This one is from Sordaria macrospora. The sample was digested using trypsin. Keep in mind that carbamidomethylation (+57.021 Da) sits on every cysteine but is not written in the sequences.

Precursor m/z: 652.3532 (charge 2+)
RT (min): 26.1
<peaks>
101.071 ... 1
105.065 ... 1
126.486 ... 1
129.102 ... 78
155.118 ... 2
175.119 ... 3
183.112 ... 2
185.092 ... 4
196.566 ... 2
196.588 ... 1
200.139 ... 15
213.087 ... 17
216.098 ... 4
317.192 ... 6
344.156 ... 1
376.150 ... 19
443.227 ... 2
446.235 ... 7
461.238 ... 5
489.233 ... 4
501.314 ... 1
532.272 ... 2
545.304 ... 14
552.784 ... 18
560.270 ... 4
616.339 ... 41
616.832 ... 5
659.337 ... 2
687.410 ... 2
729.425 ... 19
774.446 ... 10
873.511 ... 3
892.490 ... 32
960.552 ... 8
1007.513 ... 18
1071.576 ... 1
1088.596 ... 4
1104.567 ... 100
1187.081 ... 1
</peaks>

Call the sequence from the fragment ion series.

The 2+ precursor ion, m/z 652.3532, has neutral mass 1302.692 Da.

y ladder, starting at 19.018 for water plus a proton, read from the C-terminus:
y1 175.119: +156.101 = R
y3 317.192: +142.073 = a gap consistent with A + A
y4 446.235: +129.043 = E
y5 545.304: +99.069 = V
y6 616.339: +71.035 = A
y7 729.425: +113.086 = L/I
y8 892.490: +163.065 = Y
y9 1007.513: +115.023 = D
y10 1104.567: +97.054 = P
From the last y ion up to MH+: 199.13 = a gap that fits A + K (order open)

What the steps support is <gap 199.13>PDYLAVE<gap 142.073>R; they leave the rest open. L = Leu or Ile.

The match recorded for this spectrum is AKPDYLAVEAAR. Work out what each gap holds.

- AK: calculated 199.132, observed 199.13
- AA: calculated 142.074, observed 142.073
The whole peptide comes to 1302.693 Da, against 1302.692 measured.

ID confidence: very strong, 99%
Peak identities: y1 (175.119), b2-NH3 (183.112), int PD-CO (185.092), b2 (200.139), int PD (213.087), y3 (317.192), int PDY (376.150), y4 (446.235), int PDYL (489.233), y5 (545.304), y10^2+ (552.784), int PDYLA (560.270), y6 (616.339), y11^2+ (616.832), int PDYLAV (659.337), y7 (729.425), y8 (892.490), y9 (1007.513), y10 (1104.567)